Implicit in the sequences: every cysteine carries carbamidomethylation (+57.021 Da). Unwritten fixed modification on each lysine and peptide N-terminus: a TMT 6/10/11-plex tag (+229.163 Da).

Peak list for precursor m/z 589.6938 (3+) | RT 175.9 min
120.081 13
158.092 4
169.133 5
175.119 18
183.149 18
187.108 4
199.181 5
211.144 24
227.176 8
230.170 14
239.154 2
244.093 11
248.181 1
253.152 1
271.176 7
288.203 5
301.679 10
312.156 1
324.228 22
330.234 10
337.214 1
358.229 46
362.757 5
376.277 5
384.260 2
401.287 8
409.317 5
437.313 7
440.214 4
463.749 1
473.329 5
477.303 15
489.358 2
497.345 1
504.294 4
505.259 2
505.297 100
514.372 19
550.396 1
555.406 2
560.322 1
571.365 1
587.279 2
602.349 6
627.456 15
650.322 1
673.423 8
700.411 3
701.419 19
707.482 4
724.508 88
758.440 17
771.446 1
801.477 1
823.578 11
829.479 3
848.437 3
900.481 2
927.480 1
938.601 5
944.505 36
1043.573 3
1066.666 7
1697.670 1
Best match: QFPVGADVPLLILR [99%]
Modified residues: only the fixed ones; Chemical formula: C81[13C]4H140N19[15N]O20; Mass error: -3.5 ppm; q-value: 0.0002; Protein match: Membrane-associated guanylate kinase, WW and PDZ domain-containing protein 3 (MAGI3, Q5TCQ9); Species: Homo sapiens; Residues whose order the peaks leave open: none
Labelled peaks: imm F = 120.081 | y1-NH3 = 158.092 | y1 = 175.119 | internal-PL-CO = 183.149 | internal-LL-CO = 199.181 | internal-PL = 211.144 | internal-LL = 227.176 | tag ion = 230.170 | internal-GAD = 244.093 | y2-NH3 = 271.176 | y2 = 288.203 | internal-DVP = 312.156 | internal-PLL = 324.228 | a1 = 330.234 | b1 = 358.229 | y6++ = 362.757 | y3-NH3 = 384.260 | y3 = 401.287 | internal-PLLI = 437.313 | internal-PVGAD = 440.214 | a2 = 477.303 | y4-NH3 = 497.345 | b2 = 505.297 | y4 = 514.372 | internal-PLLIL = 550.396 | b3 = 602.349 | y5 = 627.456 | a4 = 673.423 | b4 = 701.419 | y6-NH3 = 707.482 | y6 = 724.508 | b5 = 758.440 | a6 = 801.477 | y7 = 823.578 | b6 = 829.479 | b7-NH3 = 927.480 | y8 = 938.601 | b7 = 944.505 | b8 = 1043.573 | y10 = 1066.666

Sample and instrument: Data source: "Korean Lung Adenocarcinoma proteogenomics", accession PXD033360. The sample was sourced from Homo sapiens. Digestion was done with trypsin. Spectra from Q Exactive, fragmentation method HCD.